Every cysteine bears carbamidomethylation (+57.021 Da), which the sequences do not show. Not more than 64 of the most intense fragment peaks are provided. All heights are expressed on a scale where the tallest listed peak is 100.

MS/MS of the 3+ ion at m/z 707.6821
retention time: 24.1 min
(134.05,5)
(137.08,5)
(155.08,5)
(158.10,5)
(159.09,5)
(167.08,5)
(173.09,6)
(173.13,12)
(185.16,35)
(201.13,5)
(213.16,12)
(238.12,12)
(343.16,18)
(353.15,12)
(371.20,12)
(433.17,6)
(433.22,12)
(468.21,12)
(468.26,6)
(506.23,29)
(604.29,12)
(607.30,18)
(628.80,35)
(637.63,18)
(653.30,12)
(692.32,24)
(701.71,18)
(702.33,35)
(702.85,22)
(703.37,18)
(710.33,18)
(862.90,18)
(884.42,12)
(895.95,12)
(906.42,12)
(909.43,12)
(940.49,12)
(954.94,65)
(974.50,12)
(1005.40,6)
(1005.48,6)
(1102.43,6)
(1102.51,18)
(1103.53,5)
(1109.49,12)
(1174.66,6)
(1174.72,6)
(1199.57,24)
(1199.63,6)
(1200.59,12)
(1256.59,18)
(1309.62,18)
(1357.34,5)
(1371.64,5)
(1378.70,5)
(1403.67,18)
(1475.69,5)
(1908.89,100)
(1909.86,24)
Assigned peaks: 1005.48 y9, 1102.51 y10 +P, 1199.57 y11 +P, 1256.59 y12 +G, 628.80 y12^2, 1403.67 y13 +F, 702.33 y13^2, 862.90 y16^2 +ASY, 906.42 y17^2 +S, 1908.89 y18 +P, 954.94 y18^2, 213.16 b2 +VL, 185.16 a2, 343.16 int(PSAS), 653.30 int(PSASYF)
Match: VLPSASYFGPPSEHVFDGSK
Probability correct: 90%
Close rivals: none
Mods: none
Chemical formula: C98H141N23O30
Precursor error: +1.4 ppm
Intensity explained: 47%
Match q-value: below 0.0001
Order not fixed by the main ion series: V1-L2, A5-Y7, S12-K20

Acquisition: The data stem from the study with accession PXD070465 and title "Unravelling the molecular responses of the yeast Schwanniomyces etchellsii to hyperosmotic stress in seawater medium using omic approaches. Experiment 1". Schwanniomyces etchellsii was grown in freshwater-based (YPD) or seawater-based (SW-YPD) medium and sampled at different growth stages. Proteomes were compared to find molecular features behind its halotolerance. Sample conditions: organism: Schwanniomyces etchellsii; strain: CECT 11406; material: yeast cells. Protease used: trypsin. Instrument of acquisition: TripleTOF 6600+.